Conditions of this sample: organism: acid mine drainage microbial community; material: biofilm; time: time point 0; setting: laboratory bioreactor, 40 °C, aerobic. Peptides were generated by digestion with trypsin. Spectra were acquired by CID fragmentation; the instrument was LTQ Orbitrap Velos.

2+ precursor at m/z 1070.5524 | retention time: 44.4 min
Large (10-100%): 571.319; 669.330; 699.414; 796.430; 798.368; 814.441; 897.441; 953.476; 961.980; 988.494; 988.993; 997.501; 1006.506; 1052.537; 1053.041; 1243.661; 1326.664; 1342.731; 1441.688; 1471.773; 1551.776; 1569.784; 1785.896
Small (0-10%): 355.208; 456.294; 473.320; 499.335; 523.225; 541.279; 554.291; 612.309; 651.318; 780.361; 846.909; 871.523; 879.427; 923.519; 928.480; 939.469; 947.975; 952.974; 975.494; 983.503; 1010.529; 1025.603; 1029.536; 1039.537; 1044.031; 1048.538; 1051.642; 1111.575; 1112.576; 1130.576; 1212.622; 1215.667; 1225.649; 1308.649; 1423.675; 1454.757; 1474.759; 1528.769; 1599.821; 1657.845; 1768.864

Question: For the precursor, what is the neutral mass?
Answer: Neutral mass: 2139.090 Da; formula: (m/z − 1.00728) × 2.

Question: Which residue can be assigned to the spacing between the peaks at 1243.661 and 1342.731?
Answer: Measured gap 99.070 versus residue mass 99.068: a match to valine (V).

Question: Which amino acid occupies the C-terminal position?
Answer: K, that is, lysine.

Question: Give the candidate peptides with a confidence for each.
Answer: RVSIDKDNTTIVEGAGEHAK
Certainty: near certain

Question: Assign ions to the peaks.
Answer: y3 at 355.208; b4 at 456.294; b5-NH3 at 554.291; b5 at 571.319; y6 at 612.309; y7-H2O at 651.318; y7 at 669.330; b6 at 699.414; y8-H2O at 780.361; b7-H2O at 796.430; y8 at 798.368; b7 at 814.441; y9-H2O at 879.427; y9 at 897.441; b8 at 928.480; b18-H2O²⁺ at 952.974; b18-NH3²⁺ at 953.476; b18²⁺ at 961.980; y19-H2O²⁺ at 983.503; b19-H2O²⁺ at 988.494; b19-NH3²⁺ at 988.993; b19²⁺ at 997.501; y10 at 1010.529; b9 at 1029.536; y11 at 1111.575; b10-H2O at 1112.576; b10 at 1130.576; y12 at 1212.622; a11 at 1215.667; b11-H2O at 1225.649; b11 at 1243.661; y13-H2O at 1308.649; y13 at 1326.664; b12 at 1342.731; y14-H2O at 1423.675; y14 at 1441.688; b13-NH3 at 1454.757; b13 at 1471.773; y15-H2O at 1551.776; y15 at 1569.784; b15 at 1599.821; b17-NH3 at 1768.864; b17 at 1785.896

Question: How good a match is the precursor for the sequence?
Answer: Since the calculated m/z is 1070.5533, the error works out to -0.8 ppm.